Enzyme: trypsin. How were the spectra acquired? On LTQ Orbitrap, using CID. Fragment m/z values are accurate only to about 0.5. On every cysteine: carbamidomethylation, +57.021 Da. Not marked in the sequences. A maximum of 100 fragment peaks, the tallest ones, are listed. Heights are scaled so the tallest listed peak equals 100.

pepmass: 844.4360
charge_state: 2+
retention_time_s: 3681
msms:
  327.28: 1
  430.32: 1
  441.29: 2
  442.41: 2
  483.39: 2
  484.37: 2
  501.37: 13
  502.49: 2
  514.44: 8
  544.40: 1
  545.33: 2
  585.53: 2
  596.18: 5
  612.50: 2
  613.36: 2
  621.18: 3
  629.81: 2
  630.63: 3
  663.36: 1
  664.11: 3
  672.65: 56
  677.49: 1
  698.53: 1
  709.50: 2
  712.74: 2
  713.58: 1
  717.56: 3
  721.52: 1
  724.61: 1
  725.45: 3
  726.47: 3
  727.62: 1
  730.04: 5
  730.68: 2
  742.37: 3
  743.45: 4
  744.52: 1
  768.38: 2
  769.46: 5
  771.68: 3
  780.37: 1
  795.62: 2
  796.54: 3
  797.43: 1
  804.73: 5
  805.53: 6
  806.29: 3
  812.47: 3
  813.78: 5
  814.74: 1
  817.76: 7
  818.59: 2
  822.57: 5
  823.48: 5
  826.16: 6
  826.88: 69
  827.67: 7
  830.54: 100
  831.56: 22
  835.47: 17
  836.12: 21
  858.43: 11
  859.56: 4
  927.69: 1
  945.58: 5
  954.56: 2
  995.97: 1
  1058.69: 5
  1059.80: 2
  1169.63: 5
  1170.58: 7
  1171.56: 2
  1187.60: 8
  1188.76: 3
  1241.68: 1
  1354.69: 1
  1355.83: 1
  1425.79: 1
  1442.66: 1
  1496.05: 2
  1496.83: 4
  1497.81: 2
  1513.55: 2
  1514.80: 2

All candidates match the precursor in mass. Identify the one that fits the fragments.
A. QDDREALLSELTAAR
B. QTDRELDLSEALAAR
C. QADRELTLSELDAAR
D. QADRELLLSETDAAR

Chosen: B (QTDRELDLSEALAAR). b and y ions matched to peaks: 6 for A, 17 for B, 10 for C and 8 for D.

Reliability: near certain, 99%
Assignments:
| m/z | ion |
|---|---|
| 501.37 | y5 or b4 |
| 672.65 | y12++ |
| 717.56 | y7 |
| 725.45 | b6-H2O |
| 726.47 | b6-NH3 |
| 727.62 | b6-NH3 13C |
| 730.04 | y13++ |
| 743.45 | b6 |
| 744.52 | b6 13C |
| 812.47 | y8-H2O |
| 830.54 | y8 |
| 831.56 | y8 13C |
| 835.47 | p-H2O++ |
| 858.43 | b7 |
| 859.56 | b7 13C |
| 945.58 | y9 |
| 1187.60 | b10 or y11 |
| 1496.83 | b14-NH3 |
| 1497.81 | b14-NH3 13C |